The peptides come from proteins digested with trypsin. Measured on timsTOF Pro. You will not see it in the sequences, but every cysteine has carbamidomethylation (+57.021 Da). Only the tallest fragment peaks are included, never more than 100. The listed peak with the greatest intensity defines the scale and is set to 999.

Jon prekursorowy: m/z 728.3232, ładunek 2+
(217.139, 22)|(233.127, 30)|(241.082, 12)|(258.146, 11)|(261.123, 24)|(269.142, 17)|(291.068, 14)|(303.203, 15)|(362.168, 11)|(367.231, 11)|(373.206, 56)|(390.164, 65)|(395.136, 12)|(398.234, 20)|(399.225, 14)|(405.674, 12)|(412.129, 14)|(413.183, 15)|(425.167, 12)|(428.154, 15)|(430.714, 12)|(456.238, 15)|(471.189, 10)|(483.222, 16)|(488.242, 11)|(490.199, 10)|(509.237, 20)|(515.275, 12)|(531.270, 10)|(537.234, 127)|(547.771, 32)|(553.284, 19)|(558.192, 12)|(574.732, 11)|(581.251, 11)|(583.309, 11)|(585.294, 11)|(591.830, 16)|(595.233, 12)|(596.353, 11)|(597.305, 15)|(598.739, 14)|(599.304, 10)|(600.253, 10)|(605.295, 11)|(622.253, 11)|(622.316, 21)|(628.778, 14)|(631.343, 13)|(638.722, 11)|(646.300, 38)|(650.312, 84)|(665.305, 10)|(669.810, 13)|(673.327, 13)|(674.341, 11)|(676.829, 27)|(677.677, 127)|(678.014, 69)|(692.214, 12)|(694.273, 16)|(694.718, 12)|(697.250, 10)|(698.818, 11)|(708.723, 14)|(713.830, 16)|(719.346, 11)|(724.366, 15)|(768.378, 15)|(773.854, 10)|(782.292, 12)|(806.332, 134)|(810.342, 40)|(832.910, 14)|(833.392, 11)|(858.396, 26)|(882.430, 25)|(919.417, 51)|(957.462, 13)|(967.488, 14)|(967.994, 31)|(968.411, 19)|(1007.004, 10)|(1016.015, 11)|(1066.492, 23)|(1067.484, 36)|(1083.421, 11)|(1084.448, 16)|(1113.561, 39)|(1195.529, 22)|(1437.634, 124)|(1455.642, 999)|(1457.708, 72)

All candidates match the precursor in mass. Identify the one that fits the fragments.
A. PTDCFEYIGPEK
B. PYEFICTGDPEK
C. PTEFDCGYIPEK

B
b and y ions matched: 1 for A, 13 for B and 1 for C.

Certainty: 99%
Annotation: 373.206 y3 | 488.242 y4 | 646.300 y6 | 806.332 y7 | 919.417 y8 | 1066.492 y9 | 1195.529 y10 | 261.123 b2 | 390.164 b3 | 537.234 b4 | 650.312 b5 | 810.342 b6 | 968.411 b8 | 258.146 y2-H2O | 233.127 a2 | 362.168 a3 | 509.237 a4 | 1455.642 prec